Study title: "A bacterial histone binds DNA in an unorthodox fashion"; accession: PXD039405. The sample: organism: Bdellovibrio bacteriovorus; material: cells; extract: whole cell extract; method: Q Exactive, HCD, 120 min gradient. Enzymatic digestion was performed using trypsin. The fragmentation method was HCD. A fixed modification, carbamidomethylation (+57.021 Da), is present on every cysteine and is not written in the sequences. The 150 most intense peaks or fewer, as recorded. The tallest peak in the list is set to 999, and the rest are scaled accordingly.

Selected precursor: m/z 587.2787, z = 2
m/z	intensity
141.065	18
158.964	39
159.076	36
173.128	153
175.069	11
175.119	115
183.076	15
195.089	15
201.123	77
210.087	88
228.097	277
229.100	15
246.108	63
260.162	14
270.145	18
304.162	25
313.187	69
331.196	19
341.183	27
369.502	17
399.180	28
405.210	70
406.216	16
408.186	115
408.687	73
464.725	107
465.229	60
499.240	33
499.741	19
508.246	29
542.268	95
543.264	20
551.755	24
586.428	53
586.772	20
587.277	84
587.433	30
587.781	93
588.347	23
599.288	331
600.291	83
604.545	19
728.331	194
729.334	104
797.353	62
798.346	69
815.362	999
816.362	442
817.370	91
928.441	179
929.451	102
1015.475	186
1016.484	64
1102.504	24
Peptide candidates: {"ASSISEGHTER": "99%"}
Formula: C46H76N16O20; Error: +0.6 ppm; Explained intensity: 91%; Bond coverage: 10 of 10; Species: Bdellovibrio bacteriovorus
What each peak is: b2-H2O = 141.065; b2 = 159.076; int. SI-CO = 173.128; int. SS = 175.069; y1 = 175.119; int. GH = 195.089; int. SI = 201.123; b3-H2O = 228.097; b3-H2O+i = 229.100; b3 = 246.108; y2 = 304.162; b4-H2O = 341.183; y7-H2O^2 = 399.180; y3 = 405.210; y3+i = 406.216; y7^2 = 408.186; y7^2+i = 408.687; y8^2 = 464.725; y8^2+i = 465.229; y9-H2O^2 = 499.240; y9-H2O^2+i = 499.741; y9^2 = 508.246; y4 = 542.268; y10^2 = 551.755; precursor^2 = 587.277; precursor^2+i = 587.781; y5 = 599.288; y5+i = 600.291; y6 = 728.331; y6+i = 729.334; y7-H2O = 797.353; y7-NH3 = 798.346; y7 = 815.362; y7+i = 816.362; y7+2i = 817.370; y8 = 928.441; y8+i = 929.451; y9 = 1015.475; y9+i = 1016.484; y10 = 1102.504